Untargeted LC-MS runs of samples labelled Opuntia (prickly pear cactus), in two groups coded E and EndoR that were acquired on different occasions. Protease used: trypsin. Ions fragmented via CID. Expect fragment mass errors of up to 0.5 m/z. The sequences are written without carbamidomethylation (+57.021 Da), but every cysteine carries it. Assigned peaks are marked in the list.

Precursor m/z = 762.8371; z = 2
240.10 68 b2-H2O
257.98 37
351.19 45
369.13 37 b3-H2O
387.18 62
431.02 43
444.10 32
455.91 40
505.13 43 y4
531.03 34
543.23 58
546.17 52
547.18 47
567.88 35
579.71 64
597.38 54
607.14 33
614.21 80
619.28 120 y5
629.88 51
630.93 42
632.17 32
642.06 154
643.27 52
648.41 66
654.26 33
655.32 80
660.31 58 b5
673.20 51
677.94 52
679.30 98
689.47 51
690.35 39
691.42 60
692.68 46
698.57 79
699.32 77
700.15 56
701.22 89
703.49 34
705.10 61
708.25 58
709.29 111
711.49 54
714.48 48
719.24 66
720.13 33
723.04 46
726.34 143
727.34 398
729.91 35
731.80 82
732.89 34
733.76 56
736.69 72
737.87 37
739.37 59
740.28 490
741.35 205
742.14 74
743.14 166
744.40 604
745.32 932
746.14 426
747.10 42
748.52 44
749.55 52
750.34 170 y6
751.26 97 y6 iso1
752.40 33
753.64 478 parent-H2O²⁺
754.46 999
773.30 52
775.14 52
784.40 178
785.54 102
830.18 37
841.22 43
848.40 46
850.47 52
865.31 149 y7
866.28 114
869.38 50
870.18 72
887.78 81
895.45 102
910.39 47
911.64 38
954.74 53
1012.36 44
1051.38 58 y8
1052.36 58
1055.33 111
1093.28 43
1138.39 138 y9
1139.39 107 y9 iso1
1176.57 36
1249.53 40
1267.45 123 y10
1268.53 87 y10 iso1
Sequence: EKESWDMNTQEK
Match confidence: secure, 99%
Other possibilities: none
Modifications: none; Elemental formula: C63H97N17O25S; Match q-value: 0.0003; Observed mass: 1523.660 Da; Stretches of unproven order: E1-K2, T9-K12